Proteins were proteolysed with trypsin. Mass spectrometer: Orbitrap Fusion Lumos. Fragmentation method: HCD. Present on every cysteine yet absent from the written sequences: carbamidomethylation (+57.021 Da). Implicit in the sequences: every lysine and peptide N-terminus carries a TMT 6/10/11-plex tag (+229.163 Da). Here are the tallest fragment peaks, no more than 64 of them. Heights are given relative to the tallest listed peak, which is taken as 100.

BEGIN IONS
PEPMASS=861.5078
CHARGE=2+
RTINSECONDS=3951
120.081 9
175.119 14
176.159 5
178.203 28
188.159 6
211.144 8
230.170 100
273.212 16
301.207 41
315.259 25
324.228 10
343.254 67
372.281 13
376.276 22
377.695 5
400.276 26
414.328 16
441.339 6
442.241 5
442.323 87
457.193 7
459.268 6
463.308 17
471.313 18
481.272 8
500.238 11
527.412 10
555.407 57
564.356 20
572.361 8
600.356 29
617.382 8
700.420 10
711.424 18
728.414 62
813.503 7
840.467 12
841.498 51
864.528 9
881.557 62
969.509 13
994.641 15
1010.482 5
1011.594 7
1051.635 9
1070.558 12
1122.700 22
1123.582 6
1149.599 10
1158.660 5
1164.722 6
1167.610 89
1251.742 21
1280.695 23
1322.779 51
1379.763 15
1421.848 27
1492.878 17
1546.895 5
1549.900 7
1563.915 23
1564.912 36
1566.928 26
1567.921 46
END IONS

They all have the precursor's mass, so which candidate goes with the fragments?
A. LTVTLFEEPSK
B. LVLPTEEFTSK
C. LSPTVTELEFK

The answer is B.

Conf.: confident, 99%
Assigned peaks: 120.081 immonium F | 230.170 intact tag | 315.259 a1 | 343.254 b1 | 376.276 y1 | 414.328 a2 | 442.323 b2 | 457.193 internal-PTEE | 463.308 y2 | 527.412 a3 | 555.407 b3 | 564.356 y3 | 711.424 y4 | 840.467 y5 | 969.509 y6 | 1011.594 b7 | 1070.558 y7 | 1149.599 y8-H2O | 1158.660 b8 | 1167.610 y8 | 1280.695 y9 | 1379.763 y10